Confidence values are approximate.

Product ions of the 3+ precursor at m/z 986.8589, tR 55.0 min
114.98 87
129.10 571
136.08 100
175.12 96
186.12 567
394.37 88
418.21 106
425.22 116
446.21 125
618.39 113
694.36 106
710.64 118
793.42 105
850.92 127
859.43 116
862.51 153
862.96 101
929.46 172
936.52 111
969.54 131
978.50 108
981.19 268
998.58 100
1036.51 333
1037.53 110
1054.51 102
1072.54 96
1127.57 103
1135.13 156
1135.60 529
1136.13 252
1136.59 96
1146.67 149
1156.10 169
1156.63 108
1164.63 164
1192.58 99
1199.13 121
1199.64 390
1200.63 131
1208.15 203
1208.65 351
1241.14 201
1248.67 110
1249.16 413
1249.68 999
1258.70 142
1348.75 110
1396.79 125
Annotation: {"y6": 618.39, "y8 +LM": 862.51, "y11 +GNI": 1146.67, "y13 +HL": 1396.79, "y21 2+": 1135.13, "y23 2+ +PM": 1249.16, "b11": 1200.63, "y1-H2O": 129.10, "y18-H2O 2+": 978.50, "parent-NH3 3+": 981.19}
Top candidate: EFGKPMPVVTNFTNHLGNILMGLTSLK
Certainty: 90%
Modifications: none; Monoisotopic mass: 2957.5507 Da; Precursor mass error: +1.4 ppm; Bonds covered: 7 of 26; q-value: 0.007; Protein: DUF3829 domain-containing protein (Celly_1657, F0RAS5); Observed mass: 2957.555 Da; Order taken from the database: E1-K4, P5-M6, P7-N11, F12-N14, H15-L16, G17-I19, L20-M21, G22-K27

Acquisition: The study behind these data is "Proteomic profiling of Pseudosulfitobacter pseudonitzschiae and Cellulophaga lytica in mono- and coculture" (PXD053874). Species listed for the study: Cellulophaga lytica and Pseudosulfitobacter pseudonitzschiae. The sample: material: cells from agar colonies; medium: RMAR agar (1.2% agar). For digestion, trypsin was used. The mass spectrometer used was Orbitrap Exploris 480, with HCD as the fragmentation method.